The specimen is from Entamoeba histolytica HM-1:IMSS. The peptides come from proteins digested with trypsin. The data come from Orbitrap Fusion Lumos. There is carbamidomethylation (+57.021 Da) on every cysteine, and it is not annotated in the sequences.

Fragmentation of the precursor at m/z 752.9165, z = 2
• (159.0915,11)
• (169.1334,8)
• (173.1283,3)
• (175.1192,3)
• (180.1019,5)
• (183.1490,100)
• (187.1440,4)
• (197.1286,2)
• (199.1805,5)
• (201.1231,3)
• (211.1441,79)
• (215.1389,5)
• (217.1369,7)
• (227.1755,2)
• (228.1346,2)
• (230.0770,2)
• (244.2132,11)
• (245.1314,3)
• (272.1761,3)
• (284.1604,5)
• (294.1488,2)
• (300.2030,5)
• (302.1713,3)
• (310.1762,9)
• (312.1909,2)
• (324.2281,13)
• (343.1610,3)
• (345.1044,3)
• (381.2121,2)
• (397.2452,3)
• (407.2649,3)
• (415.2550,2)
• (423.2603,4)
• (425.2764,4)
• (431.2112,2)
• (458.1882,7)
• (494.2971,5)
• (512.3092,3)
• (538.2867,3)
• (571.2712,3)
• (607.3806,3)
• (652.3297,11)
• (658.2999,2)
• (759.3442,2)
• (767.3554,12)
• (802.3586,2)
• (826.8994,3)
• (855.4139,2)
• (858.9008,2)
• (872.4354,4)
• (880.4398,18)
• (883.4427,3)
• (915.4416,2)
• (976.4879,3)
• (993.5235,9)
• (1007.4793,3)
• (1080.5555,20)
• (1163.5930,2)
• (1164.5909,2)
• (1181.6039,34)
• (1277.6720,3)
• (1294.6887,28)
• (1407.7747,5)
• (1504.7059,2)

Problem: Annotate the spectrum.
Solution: int. SI-28 (173.1283) | a2 (183.1490) | int. IT-28 (187.1440) | int. IT-18 (197.1286) | int. II-28 (199.1805) | int. SI (201.1231) | b2 (211.1441) | int. IT (215.1389) | int. II (227.1755) | int. DN (230.0770) | int. ITS-18 (284.1604) | int. ITS (302.1713) | y2 (310.1762) | b3 (324.2281) | int. LDN (343.1610) | int. DND (345.1044) | b4-18 (407.2649) | int. IITS (415.2550) | y3 (423.2603) | b4 (425.2764) | int. LDND (458.1882) | b5-18 (494.2971) | b5 (512.3092) | y4 (538.2867) | b6-18 (607.3806) | y5 (652.3297) | y6 (767.3554) | y7 (880.4398) | y8 (993.5235) | y9 (1080.5555) | y10-18 (1163.5930) | y10-18 iso1 (1164.5909) | y10 (1181.6039) | y11-17 (1277.6720) | y11 (1294.6887) | y12 (1407.7747)

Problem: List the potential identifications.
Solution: {"PIITSILDNDLYK": 0.99}

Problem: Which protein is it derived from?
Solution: nicotinate phosphoribosyltransferase (EHI_023260, C4LUN7), residues 2 to 14.

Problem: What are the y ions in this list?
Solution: y2, y3, y4, y5, y6, y7, y8, y9, y10, y11 and y12.

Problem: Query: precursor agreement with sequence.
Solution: The error is 0.0 ppm, given a calculated m/z of 752.9165.